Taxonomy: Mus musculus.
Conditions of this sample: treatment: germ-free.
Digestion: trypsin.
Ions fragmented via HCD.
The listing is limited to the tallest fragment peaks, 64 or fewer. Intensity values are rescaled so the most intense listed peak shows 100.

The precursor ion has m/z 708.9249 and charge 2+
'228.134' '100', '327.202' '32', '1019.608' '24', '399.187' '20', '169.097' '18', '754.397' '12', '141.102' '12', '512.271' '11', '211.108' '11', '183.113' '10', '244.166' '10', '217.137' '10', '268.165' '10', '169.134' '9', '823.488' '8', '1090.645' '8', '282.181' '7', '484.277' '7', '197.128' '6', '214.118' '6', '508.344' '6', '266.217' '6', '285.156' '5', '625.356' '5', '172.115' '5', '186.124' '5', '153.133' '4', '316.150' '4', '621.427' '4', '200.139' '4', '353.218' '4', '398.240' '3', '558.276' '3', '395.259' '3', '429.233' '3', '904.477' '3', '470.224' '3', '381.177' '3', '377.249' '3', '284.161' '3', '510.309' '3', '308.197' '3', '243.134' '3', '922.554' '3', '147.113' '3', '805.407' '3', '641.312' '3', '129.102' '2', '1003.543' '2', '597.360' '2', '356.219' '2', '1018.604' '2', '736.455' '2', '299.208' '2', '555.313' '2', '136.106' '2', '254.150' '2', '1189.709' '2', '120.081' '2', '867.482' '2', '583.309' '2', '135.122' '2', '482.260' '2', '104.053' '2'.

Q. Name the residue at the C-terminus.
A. Lysine [K].

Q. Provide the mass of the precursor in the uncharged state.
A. 1415.835 Da. Working: subtract the proton mass 1.00728 from the m/z, then multiply by 2.

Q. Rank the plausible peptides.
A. LNVAPVSDIIEIK(+6) (confidence 99%)

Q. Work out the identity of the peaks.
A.
y1-H2O	135.122
y1-NH3	136.106
int. AP-CO	141.102
y1	153.133
int. AP	169.097
int. PV-CO	169.134
int. NV-CO	186.124
int. PV	197.128
a2	200.139
b2-NH3	211.108
int. NV	214.118
b2	228.134
int. IE	243.134
y2	266.217
int. VAP	268.165
int. PVS	284.161
int. NVA	285.156
a3	299.208
int. SDI	316.150
b3	327.202
int. IIE	356.219
y3-H2O	377.249
y3	395.259
b4	398.240
int. PVSD	399.187
int. SDII	429.233
y4	508.344
y9++	510.309
int. PVSDI	512.271
y5	621.427
int. PVSDII	625.356
y6	736.455
y7	823.488
y8	922.554
y9	1019.608
y10	1090.645
y11	1189.709